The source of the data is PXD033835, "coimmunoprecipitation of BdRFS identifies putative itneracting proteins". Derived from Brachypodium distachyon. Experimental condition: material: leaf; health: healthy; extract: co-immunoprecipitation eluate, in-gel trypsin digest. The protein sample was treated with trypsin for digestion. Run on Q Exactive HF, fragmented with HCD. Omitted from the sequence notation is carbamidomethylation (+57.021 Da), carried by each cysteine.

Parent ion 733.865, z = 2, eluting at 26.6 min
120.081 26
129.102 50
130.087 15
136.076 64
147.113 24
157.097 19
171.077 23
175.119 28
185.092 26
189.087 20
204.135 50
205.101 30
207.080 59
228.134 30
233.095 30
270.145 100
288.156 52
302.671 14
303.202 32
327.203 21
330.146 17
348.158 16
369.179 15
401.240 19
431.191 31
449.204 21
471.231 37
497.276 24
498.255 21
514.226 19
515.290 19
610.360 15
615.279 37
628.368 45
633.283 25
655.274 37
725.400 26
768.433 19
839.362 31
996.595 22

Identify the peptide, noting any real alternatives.
STVINLPSPSYTMG [secure, 99%]

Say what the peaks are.
* 270.15 = b3-H2O+
* 136.08 = Y immonium
* 207.08 = y2+
* 288.16 = b3+
* 628.37 = b6+
* 655.27 = y6+
* 839.36 = y8+
* 205.10 = int. TM-CO
* 228.13 = int. IN
* 233.10 = int. TM
* 185.09 = int. PS
* 497.28 = b5-H2O+
* 171.08 = b2-H2O+
* 498.26 = b5-NH3+
* 327.20 = int. VIN
* 449.20 = int. PSYT
* 189.09 = b2+
* 157.10 = int. PS-CO
* 401.24 = b4+
* 330.15 = int. PSY-H2O
* 348.16 = int. PSY
* 369.18 = int. PSPS
* 610.36 = b6-H2O+